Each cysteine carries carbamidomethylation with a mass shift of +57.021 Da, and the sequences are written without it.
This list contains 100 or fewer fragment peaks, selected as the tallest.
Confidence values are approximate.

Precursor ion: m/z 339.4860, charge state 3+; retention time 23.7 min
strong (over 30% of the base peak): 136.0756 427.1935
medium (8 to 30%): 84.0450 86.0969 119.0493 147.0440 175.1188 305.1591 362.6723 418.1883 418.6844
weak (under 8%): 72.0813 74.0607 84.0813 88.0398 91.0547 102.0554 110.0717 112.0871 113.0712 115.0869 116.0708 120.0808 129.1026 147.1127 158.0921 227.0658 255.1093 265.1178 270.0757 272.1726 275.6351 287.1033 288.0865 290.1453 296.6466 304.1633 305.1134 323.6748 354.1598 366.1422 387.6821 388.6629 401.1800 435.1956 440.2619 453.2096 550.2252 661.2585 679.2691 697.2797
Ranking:
1) YEDRYDR (0.99)
Modifications: none
Chemical formula: C43H61N13O16
Calculated monoisotopic mass: 1015.4359 Da
Precursor mass error: +0.2 ppm
Intensity explained: 70%
Bond coverage: 6 of 6
Taxon: Mus musculus
Annotation: 136.0756: imm. Y | 427.1935: y6++ | 175.1188: y1 | 418.1883: y6-H2O++ | 362.6723: y5++ | 305.1591: y4++ | 418.6844: y6-NH3++ | 84.0450: imm. E-H2O | 453.2096: y3 | 112.0871: imm. R-NH3 | 102.0554: imm. E | 290.1453: y2 | 265.1178: a2 | 88.0398: imm. D | 158.0921: y1-NH3 | 354.1598: y5-NH3++ | 296.6466: y4-NH3++ | 435.1956: y3-H2O | 401.1800: EDR internal | 550.2252: DRYD internal

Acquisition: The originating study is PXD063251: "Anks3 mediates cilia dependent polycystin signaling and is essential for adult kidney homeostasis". This sample is of Mus musculus origin. The sample: strain: Pkd1 flox/flox; Pax8rtTA; TetOCre; material: primary kidney cell culture; extract: anti-Anks3 immunoprecipitate, 75 kDa gel band. The sample was digested using trypsin. What were the spectra measured on? Q Exactive Plus.